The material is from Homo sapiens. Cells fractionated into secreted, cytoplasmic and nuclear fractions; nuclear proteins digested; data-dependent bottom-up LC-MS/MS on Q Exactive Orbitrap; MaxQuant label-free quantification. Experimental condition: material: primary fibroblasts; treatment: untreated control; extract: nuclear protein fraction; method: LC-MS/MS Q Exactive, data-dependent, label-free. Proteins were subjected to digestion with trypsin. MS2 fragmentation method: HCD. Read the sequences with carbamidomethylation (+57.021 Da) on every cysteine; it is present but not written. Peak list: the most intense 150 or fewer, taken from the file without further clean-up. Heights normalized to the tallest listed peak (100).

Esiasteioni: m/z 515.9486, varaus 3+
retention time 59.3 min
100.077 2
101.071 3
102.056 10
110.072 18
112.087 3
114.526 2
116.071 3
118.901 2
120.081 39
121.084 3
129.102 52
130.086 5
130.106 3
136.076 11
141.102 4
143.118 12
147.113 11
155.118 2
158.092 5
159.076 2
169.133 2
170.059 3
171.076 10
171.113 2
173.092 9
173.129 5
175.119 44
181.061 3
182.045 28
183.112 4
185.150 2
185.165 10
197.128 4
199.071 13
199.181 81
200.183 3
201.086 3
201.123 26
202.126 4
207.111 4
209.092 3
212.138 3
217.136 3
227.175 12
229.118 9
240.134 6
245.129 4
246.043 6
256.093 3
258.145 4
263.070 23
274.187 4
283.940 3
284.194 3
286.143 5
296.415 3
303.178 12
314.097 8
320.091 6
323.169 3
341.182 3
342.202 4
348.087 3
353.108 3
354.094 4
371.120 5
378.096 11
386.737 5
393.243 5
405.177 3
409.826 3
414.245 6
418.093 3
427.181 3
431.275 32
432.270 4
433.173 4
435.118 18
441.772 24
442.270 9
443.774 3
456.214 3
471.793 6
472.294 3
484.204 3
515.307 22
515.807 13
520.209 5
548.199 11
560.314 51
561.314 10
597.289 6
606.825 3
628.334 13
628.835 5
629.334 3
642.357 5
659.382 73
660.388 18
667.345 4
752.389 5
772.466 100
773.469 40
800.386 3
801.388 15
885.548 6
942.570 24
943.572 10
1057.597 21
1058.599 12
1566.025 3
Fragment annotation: 175.119 = y1 +R; 303.178 = y2 +Q; 431.275 = y3 +K; 560.314 = y4 +E; 659.382 = y5 +V; 772.466 = y6 +I; 386.737 = y6++; 885.548 = y7 +I; 942.570 = y8 +G; 471.793 = y8++; 1057.597 = y9 +D; 227.175 = b2 +LL; 342.202 = b3 +D; 158.092 = y1-NH3; 414.245 = y3-NH3; 642.357 = y5-NH3; 597.289 = b6-CH4SO; 199.181 = a2; 143.118 = internal GI-CO; 171.113 = internal GI; 201.123 = internal LD-CO; 229.118 = internal LD; 240.134 = internal EK-H2O; 258.145 = internal EK; 263.070 = internal DM[Oxidation]; 320.091 = internal M[Oxidation]DG; 378.096 = internal DM[Oxidation]D; 433.173 = internal M[Oxidation]DGI; 435.118 = internal DM[Oxidation]DG; 101.071 = immonium Q; 102.056 = immonium E; 112.087 = immonium R-NH3; 200.183 = a2 13C; 202.126 = internal LD-CO 13C; 472.294 = y8++ 13C; 561.314 = y4 13C; 660.388 = y5 13C; 773.469 = y6 13C; 943.572 = y8 13C; 1058.599 = y9 13C
Putative peptide: LLDM[Oxidation]DGIIVEKQR, probability 99%
Mods: oxidation on M4
Share of listed intensity explained: 59%
Cleavages seen: 11 of 12
Source protein: Eukaryotic translation initiation factor 3 subunit A (EIF3A, Q14152)